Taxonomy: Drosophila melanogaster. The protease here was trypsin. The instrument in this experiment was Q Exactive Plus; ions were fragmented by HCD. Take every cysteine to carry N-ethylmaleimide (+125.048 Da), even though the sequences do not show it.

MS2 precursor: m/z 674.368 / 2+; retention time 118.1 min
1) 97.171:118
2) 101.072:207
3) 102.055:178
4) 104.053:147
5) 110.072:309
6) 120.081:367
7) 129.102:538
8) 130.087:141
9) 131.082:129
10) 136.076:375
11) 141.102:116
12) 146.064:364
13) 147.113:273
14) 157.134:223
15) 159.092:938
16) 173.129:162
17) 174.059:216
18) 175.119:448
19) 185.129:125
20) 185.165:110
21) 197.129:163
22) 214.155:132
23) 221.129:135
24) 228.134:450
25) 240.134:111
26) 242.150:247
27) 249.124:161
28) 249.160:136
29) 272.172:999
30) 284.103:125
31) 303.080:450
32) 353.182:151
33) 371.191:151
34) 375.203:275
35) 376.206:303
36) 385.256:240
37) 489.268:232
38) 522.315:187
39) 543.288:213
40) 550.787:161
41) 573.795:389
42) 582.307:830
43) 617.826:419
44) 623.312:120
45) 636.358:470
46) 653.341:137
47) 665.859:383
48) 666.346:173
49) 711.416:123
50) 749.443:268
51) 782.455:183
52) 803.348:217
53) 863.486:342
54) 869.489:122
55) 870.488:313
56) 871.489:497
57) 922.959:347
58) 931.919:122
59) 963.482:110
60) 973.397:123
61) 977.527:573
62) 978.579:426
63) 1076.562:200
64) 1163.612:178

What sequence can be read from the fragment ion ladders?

The neutral mass of the precursor (m/z 674.368, 2+) is 1346.721 Da.

Starting from water plus a proton (19.018), the y series reads from the C-terminus:
y1 175.119: +156.101 = R
y2 272.172: +97.053 = P
y3 385.256: +113.084 = L/I
y4 522.315: +137.059 = H
y5 636.358: +114.043 = N
y6 749.443: +113.085 = L/I
y7 863.486: +114.043 = N
y8 977.527: +114.041 = N
y9 1163.612: +186.085 = W
Delta mass, final y ion to intact peptide (MH+): 184.12 = tentatively A + L/I, order unknown

b ladder, read from the N-terminal end, beginning with a proton (1.007):
b2 185.129: +184.122 = tentatively A + L/I, order unknown
b? 963.482: +778.353 = a gap of unknown composition
b? 1076.562: +113.080 = L/I
Gap from the last b ion to MH+ - H2O: 253.16 = tentatively P + R, order unknown

So far the sequence reads {184.122}WNNLNHLPR, with masses in place of the unread parts. L stands for leucine or isoleucine, which have the same mass.

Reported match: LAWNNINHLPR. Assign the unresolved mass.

184.122 = LA (calculated 184.121)
Peptide mass: 1346.721 Da (calculated).

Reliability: 99%
Explained peaks: 110.072 is immonium H | 157.134 is a2 | 159.092 is immonium W | 175.119 is y1 | 185.129 is b2 | 228.134 is NI internal | 272.172 is y2 | 385.256 is y3 | 489.268 is y8 2+ | 522.315 is y4 | 573.795 is y9-NH3 2+ | 582.307 is y9 2+ | 617.826 is y10 2+ | 636.358 is y5 | 665.859 is precursor-NH3 2+ | 749.443 is y6 | 863.486 is y7 | 963.482 is b8 | 977.527 is y8 | 1076.562 is b9 | 1163.612 is y9
Another precursor seems to contribute: QLEPVASAPALPR [z=2] - 242.150 is b2 | 371.191 is b3 | 711.416 is y7 | 782.455 is y8 | 978.579 is y10